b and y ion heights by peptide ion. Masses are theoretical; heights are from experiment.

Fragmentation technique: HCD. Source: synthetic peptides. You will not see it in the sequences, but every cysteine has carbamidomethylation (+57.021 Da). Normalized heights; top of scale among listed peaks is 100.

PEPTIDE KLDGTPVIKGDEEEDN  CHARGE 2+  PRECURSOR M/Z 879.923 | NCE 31
<pre>
133.061 / 24 = y1
242.186 / 47 = b2
248.088 / 22 = y2
357.213 / 62 = b3
377.130 / 14 = y3
414.235 / 11 = b4
506.173 / 8 = y4
515.282 / 93 = b5
562.819 / 10 = b11++
612.335 / 3 = b6
627.340 / 4 = b12++
635.216 / 4 = y5
691.862 / 8 = b13++
711.404 / 49 = b7
756.383 / 17 = b14++
807.264 / 9 = y7
813.896 / 49 = b15++
824.488 / 66 = b8
935.359 / 88 = y8
952.583 / 27 = b9
1009.604 / 7 = b10
1048.443 / 37 = y9
1124.631 / 16 = b11
1147.511 / 4 = y10
1244.564 / 100 = y11
1253.674 / 10 = b12
1345.612 / 4 = y12
1382.716 / 9 = b13
1402.633 / 17 = y13
1511.759 / 6 = b14
1517.660 / 23 = y14
1630.744 / 9 = y15
</pre>

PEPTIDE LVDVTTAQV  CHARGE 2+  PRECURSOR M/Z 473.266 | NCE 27
<pre>
118.086 / 100 = y1
213.160 / 65 = b2
246.145 / 53 = y2
317.182 / 15 = y3
328.187 / 63 = b3
427.255 / 38 = b4
528.303 / 17 = b5
629.350 / 15 = b6
700.388 / 17 = b7
828.446 / 12 = b8
</pre>

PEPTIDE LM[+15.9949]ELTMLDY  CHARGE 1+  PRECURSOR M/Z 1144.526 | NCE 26
<pre>
182.081 / 1 = y1
261.127 / 24 = b2
297.108 / 4 = y2
390.169 / 89 = b3
410.192 / 9 = y3
503.253 / 59 = b4
604.301 / 33 = b5
642.280 / 15 = y5
735.342 / 100 = b6
755.364 / 7 = y6
848.426 / 60 = b7
884.407 / 8 = y7
963.453 / 47 = b8
1031.442 / 1 = y8
</pre>

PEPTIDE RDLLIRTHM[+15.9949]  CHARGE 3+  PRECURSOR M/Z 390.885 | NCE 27
<pre>
166.053 / 35 = y1
272.135 / 11 = b2
280.634 / 1 = y4++
303.112 / 2 = y2
337.176 / 1 = y5++
384.248 / 10 = b6++
385.219 / 37 = b3
393.718 / 1 = y6++
404.160 / 3 = y3
434.772 / 12 = b7++
450.260 / 2 = y7++
498.303 / 17 = b4
503.301 / 100 = b8++
507.774 / 1 = y8++
560.261 / 5 = y4
611.388 / 2 = b5
673.345 / 5 = y5
786.429 / 1 = y6
868.536 / 2 = b7
</pre>

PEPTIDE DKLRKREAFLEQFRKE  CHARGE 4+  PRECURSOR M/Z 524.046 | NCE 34
<pre>
148.060 / 57 = y1
244.129 / 4 = b2
276.155 / 6 = y2
290.166 / 9 = y4++
354.195 / 28 = y5++
382.224 / 16 = b9+++
418.717 / 7 = y6++
419.919 / 31 = b10+++
432.257 / 18 = y3
462.933 / 21 = b11+++
463.780 / 7 = b7++
499.299 / 6 = b8++
505.619 / 8 = b12+++
572.833 / 85 = b9++
579.325 / 71 = y4
584.311 / 5 = y9++
606.676 / 13 = b14+++
617.351 / 8 = y14+++
629.375 / 88 = b10++
649.374 / 47 = b15+++
693.896 / 100 = b11++
707.383 / 42 = y5
757.926 / 9 = b12++
836.426 / 18 = y6
</pre>

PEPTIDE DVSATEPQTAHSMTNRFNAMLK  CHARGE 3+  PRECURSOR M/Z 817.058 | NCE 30
<pre>
147.113 / 8 = y1
215.103 / 27 = b2
260.197 / 5 = y2
302.135 / 11 = b3
373.172 / 3 = b4
474.219 / 4 = b5
725.358 / 8 = y12++
760.877 / 7 = y13++
811.401 / 12 = y14++
875.430 / 4 = y15++
923.956 / 100 = y16++
988.477 / 15 = y17++
1039.001 / 27 = y18++
1074.520 / 11 = y19++
1118.036 / 29 = y20++
1312.650 / 9 = y11
1449.709 / 5 = y12
</pre>

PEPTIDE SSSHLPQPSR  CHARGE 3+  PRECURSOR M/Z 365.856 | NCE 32
<pre>
175.071 / 7 = b2
175.119 / 34 = y1
180.106 / 6 = y3++
262.151 / 8 = y2
292.661 / 5 = y5++
359.204 / 100 = y3
399.162 / 14 = b4
487.262 / 4 = y4
512.246 / 27 = b5
584.315 / 48 = y5
609.299 / 6 = b6
697.399 / 11 = y6
</pre>

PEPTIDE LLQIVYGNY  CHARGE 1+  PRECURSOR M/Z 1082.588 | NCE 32
<pre>
182.081 / 1 = y1
227.175 / 15 = b2
296.124 / 3 = y2
353.146 / 3 = y3
355.234 / 100 = b3
468.318 / 21 = b4
516.209 / 3 = y4
567.386 / 6 = b5
728.361 / 1 = y6
730.450 / 1 = b6
787.471 / 1 = b7
</pre>

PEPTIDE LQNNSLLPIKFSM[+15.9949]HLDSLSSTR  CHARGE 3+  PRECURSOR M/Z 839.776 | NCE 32
<pre>
175.119 / 18 = y1
242.150 / 39 = b2
276.167 / 6 = y2
356.193 / 8 = b3
363.199 / 7 = y3
450.231 / 21 = y4
508.262 / 11 = y9++
557.268 / 10 = b5
563.315 / 7 = y5
650.347 / 53 = y6
698.830 / 8 = y12++
762.877 / 30 = y13++
765.374 / 42 = y7
867.946 / 100 = y15++
878.458 / 31 = y8
924.488 / 21 = y16++
1015.517 / 29 = y9
1024.546 / 11 = y18++
1081.567 / 11 = y19++
1138.589 / 20 = y20++
1162.552 / 9 = y10
1249.584 / 15 = y11
1396.653 / 14 = y12
1524.748 / 8 = y13
1734.884 / 13 = y15
</pre>

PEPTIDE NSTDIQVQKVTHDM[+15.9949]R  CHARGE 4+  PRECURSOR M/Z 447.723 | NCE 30
<pre>
175.119 / 13 = y1
202.082 / 40 = b2
287.624 / 4 = y4++
322.154 / 92 = y2
338.148 / 6 = y5++
377.198 / 14 = y9+++
387.682 / 11 = y6++
419.884 / 23 = y10+++
437.181 / 22 = y3
451.729 / 45 = y7++
457.578 / 44 = y11+++
495.921 / 50 = y12+++
515.759 / 39 = y8++
529.603 / 12 = y13+++
558.614 / 5 = y14+++
565.293 / 100 = y9++
574.240 / 25 = y4
629.322 / 79 = y10++
675.288 / 66 = y5
685.864 / 27 = y11++
743.378 / 31 = y12++
774.356 / 28 = y6
902.451 / 16 = y7
1030.510 / 13 = y8
</pre>

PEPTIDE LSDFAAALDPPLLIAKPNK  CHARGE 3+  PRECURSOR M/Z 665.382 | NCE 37
<pre>
147.113 / 4 = y1
201.123 / 14 = b2
261.156 / 6 = y2
316.150 / 23 = b3
358.208 / 44 = y3
392.258 / 2 = y7++
448.800 / 1 = y8++
463.219 / 2 = b4
486.303 / 13 = y4
497.326 / 17 = y9++
534.256 / 4 = b5
545.853 / 100 = y10++
557.341 / 20 = y5
603.366 / 3 = y11++
605.293 / 4 = b6
670.425 / 19 = y6
676.330 / 5 = b7
695.427 / 1 = y13++
783.509 / 19 = y7
789.414 / 1 = b8
896.593 / 8 = y8
904.441 / 2 = b9
993.646 / 22 = y9
1090.698 / 46 = y10
1098.547 / 1 = b11
1205.725 / 8 = y11
1318.809 / 2 = y12
1389.846 / 1 = y13
1531.921 / 1 = y15
</pre>

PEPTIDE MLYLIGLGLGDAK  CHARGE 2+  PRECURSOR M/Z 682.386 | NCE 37
<pre>
147.113 / 10 = y1
218.150 / 32 = y2
245.132 / 100 = b2
333.177 / 14 = y3
390.198 / 33 = y4
408.195 / 68 = b3
503.282 / 15 = y5
521.279 / 7 = b4
560.304 / 52 = y6
673.388 / 18 = y7
730.409 / 90 = y8
843.493 / 53 = y9
956.578 / 19 = y10
1119.641 / 14 = y11
1232.725 / 2 = y12
</pre>